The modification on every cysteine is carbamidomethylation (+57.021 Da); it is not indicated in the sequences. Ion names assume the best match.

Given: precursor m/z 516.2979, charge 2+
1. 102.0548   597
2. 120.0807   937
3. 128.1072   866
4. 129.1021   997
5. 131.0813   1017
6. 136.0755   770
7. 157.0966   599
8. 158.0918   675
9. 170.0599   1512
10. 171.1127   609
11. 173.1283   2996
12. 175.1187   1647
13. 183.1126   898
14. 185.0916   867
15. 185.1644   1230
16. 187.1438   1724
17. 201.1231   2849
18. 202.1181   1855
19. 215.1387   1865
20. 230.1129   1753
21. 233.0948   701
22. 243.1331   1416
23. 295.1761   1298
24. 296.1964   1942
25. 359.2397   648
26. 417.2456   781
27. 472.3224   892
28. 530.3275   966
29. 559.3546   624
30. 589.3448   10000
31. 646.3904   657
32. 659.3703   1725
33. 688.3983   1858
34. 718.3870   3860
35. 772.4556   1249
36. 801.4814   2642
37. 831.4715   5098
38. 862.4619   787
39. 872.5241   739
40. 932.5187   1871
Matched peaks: 102.0548 (immonium E); 120.0807 (immonium F); 158.0918 (y1-NH3); 171.1127 (int GL); 173.1283 (a2); 175.1187 (y1); 183.1126 (b2-H2O); 187.1438 (int TI-CO); 201.1231 (b2); 215.1387 (int TI); 243.1331 (int IE); 295.1761 (y5²⁺); 296.1964 (b3-H2O); 589.3448 (y5); 718.3870 (y6); 831.4715 (y7); 932.5187 (y8)
Sequences that fit:
- VTIEPGLFR (confident, 99%)
Elemental formula: C48H78N12O13; Calculated mass: 1030.5811 Da; Share of listed intensity explained: 61%; Backbone bonds with an ion: 5 of 8; Neutral mass: 1030.581 Da; Order not shown by the fragments: P5-F8
Probably mixed in: EMIEILER (2+), giving 417.2456 (y3); 530.3275 (y4); 659.3703 (y5); 772.4556 (y6)

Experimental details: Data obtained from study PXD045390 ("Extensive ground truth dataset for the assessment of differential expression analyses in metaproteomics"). The proteins were cleaved with trypsin. Instrument: Orbitrap Exploris 480; fragmentation: HCD.